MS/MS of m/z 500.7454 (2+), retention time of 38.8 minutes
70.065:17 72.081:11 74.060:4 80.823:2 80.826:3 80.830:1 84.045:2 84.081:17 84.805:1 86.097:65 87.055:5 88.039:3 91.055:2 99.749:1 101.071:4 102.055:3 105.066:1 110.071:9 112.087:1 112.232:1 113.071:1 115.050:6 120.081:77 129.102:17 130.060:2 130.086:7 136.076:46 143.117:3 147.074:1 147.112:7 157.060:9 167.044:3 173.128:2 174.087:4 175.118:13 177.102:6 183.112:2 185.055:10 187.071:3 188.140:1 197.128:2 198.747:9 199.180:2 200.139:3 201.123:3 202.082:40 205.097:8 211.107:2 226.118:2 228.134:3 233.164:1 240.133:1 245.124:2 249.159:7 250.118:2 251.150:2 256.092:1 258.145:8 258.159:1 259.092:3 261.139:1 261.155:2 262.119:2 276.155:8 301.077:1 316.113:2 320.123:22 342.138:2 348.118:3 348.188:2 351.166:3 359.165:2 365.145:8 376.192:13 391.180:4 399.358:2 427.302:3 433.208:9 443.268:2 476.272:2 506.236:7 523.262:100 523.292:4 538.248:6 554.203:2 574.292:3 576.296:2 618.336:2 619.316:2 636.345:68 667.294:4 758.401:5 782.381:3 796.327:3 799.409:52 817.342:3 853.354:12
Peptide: SNYLFNSR (prob. 99%)
Molecular formula: C44H65N13O14
Calculated monoisotopic mass: 999.4774 Da
Share of listed intensity explained: 62%
Bond coverage: 5 of 7
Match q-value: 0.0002
Protein match: NADH-ubiquinone oxidoreductase 75 kDa subunit, mitochondrial (A0A3Q0KEP5)
Location: 428-435
Observed mass: 999.476 Da
Explained peaks: 175.12 is y1, 376.19 is y3, 523.26 is y4, 636.35 is y5, 799.41 is y6, 202.08 is b2, 365.15 is b3, 245.12 is y2-NH3, 359.17 is y3-NH3, 506.24 is y4-NH3, 618.34 is y5-H2O, 619.32 is y5-NH3, 782.38 is y6-NH3, 185.06 is b2-NH3, 348.12 is b3-NH3, 174.09 is a2, 262.12 is int FN, 86.10 is imm. L/I, 87.06 is imm. N, 112.09 is imm. R-NH3, 120.08 is imm. F, 136.08 is imm. Y

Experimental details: Source organism: Schistosoma mansoni. Conditions of this sample: material: esophageal fragment of adult worm; time: adult, 45 days after mouse infection. Enzyme used for proteolysis: trypsin. Mass spectrometer used: Q Exactive HF.